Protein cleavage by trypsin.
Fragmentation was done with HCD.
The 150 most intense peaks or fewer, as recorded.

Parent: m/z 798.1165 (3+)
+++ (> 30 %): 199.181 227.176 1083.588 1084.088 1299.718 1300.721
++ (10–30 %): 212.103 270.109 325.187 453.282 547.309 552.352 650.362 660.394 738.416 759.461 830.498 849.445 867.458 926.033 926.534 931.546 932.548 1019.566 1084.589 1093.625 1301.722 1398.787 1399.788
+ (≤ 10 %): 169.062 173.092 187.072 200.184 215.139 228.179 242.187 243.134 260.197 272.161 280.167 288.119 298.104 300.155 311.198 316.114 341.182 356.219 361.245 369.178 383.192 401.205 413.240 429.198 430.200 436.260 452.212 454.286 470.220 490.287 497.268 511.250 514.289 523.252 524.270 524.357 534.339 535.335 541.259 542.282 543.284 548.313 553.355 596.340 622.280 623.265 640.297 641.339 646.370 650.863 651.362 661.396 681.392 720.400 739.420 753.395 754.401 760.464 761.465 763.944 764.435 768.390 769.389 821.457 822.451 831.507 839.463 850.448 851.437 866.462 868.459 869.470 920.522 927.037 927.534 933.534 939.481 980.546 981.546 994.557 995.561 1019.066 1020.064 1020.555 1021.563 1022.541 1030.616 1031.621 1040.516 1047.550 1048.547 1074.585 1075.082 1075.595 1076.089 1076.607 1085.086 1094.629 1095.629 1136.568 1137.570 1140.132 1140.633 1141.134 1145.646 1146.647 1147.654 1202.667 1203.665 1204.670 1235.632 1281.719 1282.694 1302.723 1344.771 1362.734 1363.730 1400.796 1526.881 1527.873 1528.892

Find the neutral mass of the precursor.
(m/z − 1.00728) × 3 = 2391.328 Da.

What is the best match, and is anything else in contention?
IIEGEPNLKVPGN[+0.9840]VTAVLGETLK
Estimated probability: 99%

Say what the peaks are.
int(EG-H2O): 169.062
int(TA): 173.092
int(EG): 187.072
a2+: 199.181
a2+ 13C: 200.184
int(PN): 212.103
int(TL): 215.139
b2+: 227.176
b2+ 13C: 228.179
y2-H2O+: 242.187
int(IE): 243.134
y2+: 260.197
int(PGN[+0.9840]): 270.109
int(VTA): 272.161
int(GET): 288.119
int(EGE-H2O): 298.104
int(IEG): 300.155
int(EGE): 316.114
int(PNL): 325.187
b3+: 356.219
y3+: 361.245
int(VPGN[+0.9840]): 369.178
int(LGET): 401.205
b4+: 413.240
int(IEGE): 429.198
int(IEGE) 13C: 430.200
int(PNLK): 453.282
int(PNLK) 13C: 454.286
y4+: 490.287
a5+: 514.289
b5-H2O+: 524.270
int(PGN[+0.9840]VTA): 541.259
b5+: 542.282
b5+ 13C: 543.284
y5+: 547.309
y5+ 13C: 548.313
int(PNLKV): 552.352
int(PNLKV) 13C: 553.355
y13++: 650.362
y13++ 13C: 650.863
y13++ 13C2: 651.362
y6+: 660.394
y6+ 13C: 661.396
y7+: 759.461
y7+ 13C: 760.464
y7+ 13C2: 761.465
y15++: 763.944
y8+: 830.498
y8+ 13C: 831.507
b8+: 866.462
y18++: 926.033
y18++ 13C: 926.534
y18++ 13C2: 927.037
y18++ 13C3: 927.534
y9+: 931.546
y9+ 13C: 932.548
b9+: 994.557
b9+ 13C: 995.561
y20++: 1019.066
y20++ 13C: 1019.566
y20++ 13C2: 1020.064
y10+: 1030.616
y10+ 13C: 1031.621
y21-H2O++: 1074.585
y21-H2O++ 13C: 1075.082
y21++: 1083.588
y21++ 13C: 1084.088
y21++ 13C2: 1084.589
y21++ 13C3: 1085.086
b10+: 1093.625
b10+ 13C: 1094.629
b10+ 13C2: 1095.629
y22++: 1140.132
y22++ 13C: 1140.633
y22++ 13C2: 1141.134
y11+: 1145.646
y11+ 13C: 1146.647
y11+ 13C2: 1147.654
y12+: 1202.667
y12+ 13C: 1203.665
y12+ 13C2: 1204.670
y13-NH3+: 1282.694
y13+: 1299.718
y13+ 13C: 1300.721
y13+ 13C2: 1301.722
y13+ 13C3: 1302.723
b13+: 1362.734
b13+ 13C: 1363.730
y14+: 1398.787
y14+ 13C: 1399.788
y14+ 13C2: 1400.796
y15+: 1526.881
y15+ 13C: 1527.873

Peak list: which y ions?
y2, y3, y4, y5, y6, y7, y8, y9, y10, y11, y12, y13, y14, y15, y18, y20, y21 and y22.

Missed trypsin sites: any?
After K9; 1 in total.